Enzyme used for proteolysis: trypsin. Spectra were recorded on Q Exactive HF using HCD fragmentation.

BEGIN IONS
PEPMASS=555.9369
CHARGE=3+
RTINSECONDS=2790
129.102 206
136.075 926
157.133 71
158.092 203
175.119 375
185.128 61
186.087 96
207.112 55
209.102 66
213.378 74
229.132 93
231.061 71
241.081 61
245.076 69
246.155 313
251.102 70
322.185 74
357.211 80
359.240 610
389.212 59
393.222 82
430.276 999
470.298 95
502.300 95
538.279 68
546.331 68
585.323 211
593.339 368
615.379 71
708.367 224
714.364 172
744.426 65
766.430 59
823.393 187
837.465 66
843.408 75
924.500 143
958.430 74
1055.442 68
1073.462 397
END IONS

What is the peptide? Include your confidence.
* KLDLDEEDDYAIAR (prob. 0.99)

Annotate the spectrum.
175.119 = y1+ | 246.155 = y2+ | 359.240 = y3+ | 430.276 = y4+ | 593.339 = y5+ | 708.367 = y6+ | 823.393 = y7+ | 357.211 = b3+ | 470.298 = b4+ | 585.323 = b5+ | 714.364 = b6+ | 843.408 = b7+ | 958.430 = b8+ | 1073.462 = b9+ | 158.092 = y1-NH3+ | 229.132 = y2-NH3+ | 1055.442 = b9-H2O+ | 157.133 = int(AI-CO) | 185.128 = int(AI) | 231.061 = int(DD) | 245.076 = int(DE) | 136.075 = imm Y

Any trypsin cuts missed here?
Cleavage did not occur after K1; the total is 1.

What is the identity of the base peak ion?
m/z: 430.276 | Ion: y4+ | Description: the last 4 residues (AIAR), charge 1+